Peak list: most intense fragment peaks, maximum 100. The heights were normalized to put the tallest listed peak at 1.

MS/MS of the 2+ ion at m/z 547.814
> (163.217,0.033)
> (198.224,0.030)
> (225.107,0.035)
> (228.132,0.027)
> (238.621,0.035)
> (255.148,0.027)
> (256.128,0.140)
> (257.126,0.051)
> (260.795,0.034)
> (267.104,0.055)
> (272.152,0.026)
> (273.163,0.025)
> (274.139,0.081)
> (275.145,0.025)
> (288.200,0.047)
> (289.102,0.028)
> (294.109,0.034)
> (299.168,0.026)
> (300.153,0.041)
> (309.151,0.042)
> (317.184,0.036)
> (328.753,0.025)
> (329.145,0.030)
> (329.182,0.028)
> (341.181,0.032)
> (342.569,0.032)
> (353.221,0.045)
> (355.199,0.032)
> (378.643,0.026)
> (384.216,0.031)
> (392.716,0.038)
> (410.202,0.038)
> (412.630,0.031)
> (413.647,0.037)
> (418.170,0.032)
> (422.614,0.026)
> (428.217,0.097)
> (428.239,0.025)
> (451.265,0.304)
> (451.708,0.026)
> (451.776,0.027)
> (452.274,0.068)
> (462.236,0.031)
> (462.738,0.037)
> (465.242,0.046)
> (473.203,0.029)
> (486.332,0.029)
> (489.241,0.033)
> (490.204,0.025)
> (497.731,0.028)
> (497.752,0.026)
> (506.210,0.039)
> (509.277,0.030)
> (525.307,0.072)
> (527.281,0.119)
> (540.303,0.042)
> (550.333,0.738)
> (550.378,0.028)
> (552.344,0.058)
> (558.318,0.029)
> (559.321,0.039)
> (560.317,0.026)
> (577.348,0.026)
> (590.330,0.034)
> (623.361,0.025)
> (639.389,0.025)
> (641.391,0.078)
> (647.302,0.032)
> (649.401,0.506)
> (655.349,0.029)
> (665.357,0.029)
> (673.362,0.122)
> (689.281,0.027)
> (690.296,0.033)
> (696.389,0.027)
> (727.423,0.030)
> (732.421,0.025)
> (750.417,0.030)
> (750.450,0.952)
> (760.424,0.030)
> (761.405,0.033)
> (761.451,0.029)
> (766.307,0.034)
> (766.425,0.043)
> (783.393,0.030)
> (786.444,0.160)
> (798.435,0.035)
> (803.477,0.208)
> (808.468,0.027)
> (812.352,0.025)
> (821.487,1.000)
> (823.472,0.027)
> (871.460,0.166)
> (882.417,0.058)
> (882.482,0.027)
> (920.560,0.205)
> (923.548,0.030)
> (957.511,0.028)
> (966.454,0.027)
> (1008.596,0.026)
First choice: SSVATVVYLR (confident)
Theoretical neutral mass: 1093.6132 Da; Bonds covered: 7 of 9; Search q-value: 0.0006; Species: Homo sapiens; Measured neutral mass: 1093.613 Da; Termini: one end was not made by the enzyme
Peak labels: b3-H2O 256.128, b3 274.139, y2 288.200, b5-H2O 428.217, y3 451.265, y8-H2O++ 451.776, b6-H2O 527.281, y4 550.333, y5 649.401, y6 750.450, y7-H2O 803.477, y7 821.487, y8 920.560

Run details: The material is from Homo sapiens. Sample conditions: strain: FreeStyle 293-F; material: cells; treatment: biotinylated GCGR antagonist; dose: 1 µM; time: 10 min. The proteins underwent trypsin digestion.